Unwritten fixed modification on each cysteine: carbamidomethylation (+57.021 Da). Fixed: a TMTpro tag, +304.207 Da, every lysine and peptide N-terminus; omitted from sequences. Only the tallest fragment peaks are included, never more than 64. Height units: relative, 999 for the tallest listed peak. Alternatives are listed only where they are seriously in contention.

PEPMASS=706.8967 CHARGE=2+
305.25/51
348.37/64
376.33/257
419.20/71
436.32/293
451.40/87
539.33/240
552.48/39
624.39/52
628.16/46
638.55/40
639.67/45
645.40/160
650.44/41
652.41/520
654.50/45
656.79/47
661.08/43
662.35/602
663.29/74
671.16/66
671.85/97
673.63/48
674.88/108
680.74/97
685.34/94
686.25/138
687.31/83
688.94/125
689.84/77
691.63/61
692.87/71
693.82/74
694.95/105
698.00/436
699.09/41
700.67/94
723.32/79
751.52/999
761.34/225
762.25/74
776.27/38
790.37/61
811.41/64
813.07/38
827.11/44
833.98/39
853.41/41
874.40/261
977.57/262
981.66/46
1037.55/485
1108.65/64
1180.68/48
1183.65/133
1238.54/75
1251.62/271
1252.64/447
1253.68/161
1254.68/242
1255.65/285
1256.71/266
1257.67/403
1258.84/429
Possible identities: {"AYLVPENFR": "99%"}
Modified residues: only the fixed ones
Formula: C60[13C]7H102N14[15N]2O17
Share of listed intensity explained: 51%
Protein match: E3 ubiquitin-protein ligase ZNF598 (ZNF598, Q86UK7)
Position in protein: 746-754
Protein's organism: Homo sapiens
Measured neutral mass: 1411.779 Da
Fragment annotation:
436.32: y3
662.35: y5
761.34: y6
874.40: y7
1037.55: y8
376.33: b1
539.33: b2
652.41: b3
751.52: b4
977.57: b6
1238.54: b8
305.25: y2-17
419.20: y3-17
645.40: y5-17
348.37: a1
624.39: a3
698.00: precursor-18^2
663.29: y5 iso1
762.25: y6 iso1

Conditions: This sample is of Homo sapiens origin. Sample details: material: cultured cells; health: pancreatic ductal adenocarcinoma (KRAS mutant); extract: total peptides (global proteome); multiplexed conditions: SCH772984 1 uM vs vehicle (DMSO), 1 h and 24 h; fraction: 8. The proteins had been digested by trypsin. Acquired on Orbitrap Fusion Lumos with CID. Fragment masses are of low resolution, good to about 0.5 m/z.